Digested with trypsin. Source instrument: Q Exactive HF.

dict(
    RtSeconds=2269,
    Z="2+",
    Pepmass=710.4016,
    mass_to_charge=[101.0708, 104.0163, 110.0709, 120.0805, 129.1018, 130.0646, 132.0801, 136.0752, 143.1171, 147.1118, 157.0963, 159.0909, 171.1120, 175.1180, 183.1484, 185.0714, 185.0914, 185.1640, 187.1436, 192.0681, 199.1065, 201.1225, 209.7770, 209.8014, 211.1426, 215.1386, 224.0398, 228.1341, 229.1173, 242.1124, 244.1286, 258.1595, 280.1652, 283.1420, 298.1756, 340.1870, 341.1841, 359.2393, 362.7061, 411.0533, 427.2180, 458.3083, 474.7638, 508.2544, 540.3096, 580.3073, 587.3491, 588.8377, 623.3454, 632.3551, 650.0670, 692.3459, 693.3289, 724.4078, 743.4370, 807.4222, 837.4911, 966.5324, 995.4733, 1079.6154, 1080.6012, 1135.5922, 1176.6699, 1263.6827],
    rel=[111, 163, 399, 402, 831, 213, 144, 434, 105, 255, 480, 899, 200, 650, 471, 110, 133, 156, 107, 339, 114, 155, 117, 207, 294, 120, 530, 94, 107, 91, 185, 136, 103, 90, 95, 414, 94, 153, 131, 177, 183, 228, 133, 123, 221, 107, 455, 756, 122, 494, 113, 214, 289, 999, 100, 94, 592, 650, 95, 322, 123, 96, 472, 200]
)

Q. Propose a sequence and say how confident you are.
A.
* GVSPIEIHEVLAR (99%)

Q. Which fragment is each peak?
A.
110.0709	Imm-H
129.1018	a2
157.0963	b2
175.1180	y1
183.1484	PI-CO internal
185.0914	SP internal
201.1225	EV-CO internal
211.1426	PI internal
229.1173	EV internal
244.1286	b3
280.1652	SPI-H2O internal
298.1756	SPI internal
340.1870	PIE internal
341.1841	b4
359.2393	y3
362.7061	y6++
427.2180	SPIE internal
458.3083	y4
474.7638	y8-H2O++
540.3096	y9++
587.3491	y5
588.8377	y10++
623.3454	b12++
632.3551	y11++
724.4078	y6
837.4911	y7
966.5324	y8
1079.6154	y9
1176.6699	y10

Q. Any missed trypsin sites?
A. No, none.

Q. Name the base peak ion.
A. The m/z 724.4078 peak is y6, meaning the last 6 residues (HEVLAR), charge 1+.

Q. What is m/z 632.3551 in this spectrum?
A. The annotation at m/z 632.3551 is y11++, which stands for the last 11 residues (SPIEIHEVLAR), charge 2+.

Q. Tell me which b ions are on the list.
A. b2, b3, b4 and b12.